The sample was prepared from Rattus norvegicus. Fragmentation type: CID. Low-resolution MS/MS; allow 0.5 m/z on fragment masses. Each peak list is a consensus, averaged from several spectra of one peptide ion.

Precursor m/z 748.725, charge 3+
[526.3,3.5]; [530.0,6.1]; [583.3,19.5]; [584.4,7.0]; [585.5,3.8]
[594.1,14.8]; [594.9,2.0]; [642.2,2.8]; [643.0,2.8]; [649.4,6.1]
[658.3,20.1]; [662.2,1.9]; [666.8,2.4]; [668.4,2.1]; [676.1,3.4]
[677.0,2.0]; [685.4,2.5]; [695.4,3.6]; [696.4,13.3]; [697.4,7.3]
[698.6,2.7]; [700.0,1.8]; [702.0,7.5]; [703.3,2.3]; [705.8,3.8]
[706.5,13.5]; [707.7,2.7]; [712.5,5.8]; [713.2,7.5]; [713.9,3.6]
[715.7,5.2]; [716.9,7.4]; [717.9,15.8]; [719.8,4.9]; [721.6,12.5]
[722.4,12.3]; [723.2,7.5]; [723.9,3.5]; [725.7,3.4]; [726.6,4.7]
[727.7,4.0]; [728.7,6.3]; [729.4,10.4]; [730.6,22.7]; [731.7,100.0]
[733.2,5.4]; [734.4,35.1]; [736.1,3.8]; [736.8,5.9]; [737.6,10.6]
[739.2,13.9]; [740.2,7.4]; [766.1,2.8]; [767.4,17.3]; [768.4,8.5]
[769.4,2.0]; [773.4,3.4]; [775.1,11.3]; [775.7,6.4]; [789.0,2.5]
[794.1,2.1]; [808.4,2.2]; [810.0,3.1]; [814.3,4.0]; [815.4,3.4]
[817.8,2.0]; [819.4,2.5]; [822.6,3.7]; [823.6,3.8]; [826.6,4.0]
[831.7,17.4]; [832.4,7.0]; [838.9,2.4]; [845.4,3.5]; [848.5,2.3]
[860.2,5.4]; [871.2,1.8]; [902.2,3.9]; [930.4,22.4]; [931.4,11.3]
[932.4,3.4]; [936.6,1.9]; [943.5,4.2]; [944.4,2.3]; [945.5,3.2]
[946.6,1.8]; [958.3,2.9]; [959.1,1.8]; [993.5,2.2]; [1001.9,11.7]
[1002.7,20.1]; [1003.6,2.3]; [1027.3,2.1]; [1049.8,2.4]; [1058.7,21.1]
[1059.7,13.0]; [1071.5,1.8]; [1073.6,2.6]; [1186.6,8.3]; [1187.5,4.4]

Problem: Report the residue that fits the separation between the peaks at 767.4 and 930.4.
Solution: The observed gap, 163.0, agrees with the residue mass of tyrosine (Y), 163.1.

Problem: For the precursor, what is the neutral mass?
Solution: Evaluating 3 × (m/z − 1.00728) gives 2243.153 Da.

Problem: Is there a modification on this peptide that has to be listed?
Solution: The answer is no.

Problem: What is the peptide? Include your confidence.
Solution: KLSISREEQDKYAIGSYTR
Certainty: almost certain

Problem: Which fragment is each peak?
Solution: 526.3 -> y4 | 583.3 -> y5 | 696.4 -> y6 | 767.4 -> y7 | 930.4 -> y8 | 1001.9 -> y17++ | 685.4 -> b6 | 943.5 -> b8 | 1071.5 -> b9 | 1186.6 -> b10 | 594.1 -> b10++ | 658.3 -> b11++ | 775.1 -> b13++ | 831.7 -> b14++ | 730.6 -> b12-H2O++ | 1058.7 -> y18++ or y9 | 584.4 -> y5 iso1 | 697.4 -> y6 iso1 | 768.4 -> y7 iso1 | 931.4 -> y8 iso1 | 944.4 -> b8 iso1 | 1187.5 -> b10 iso1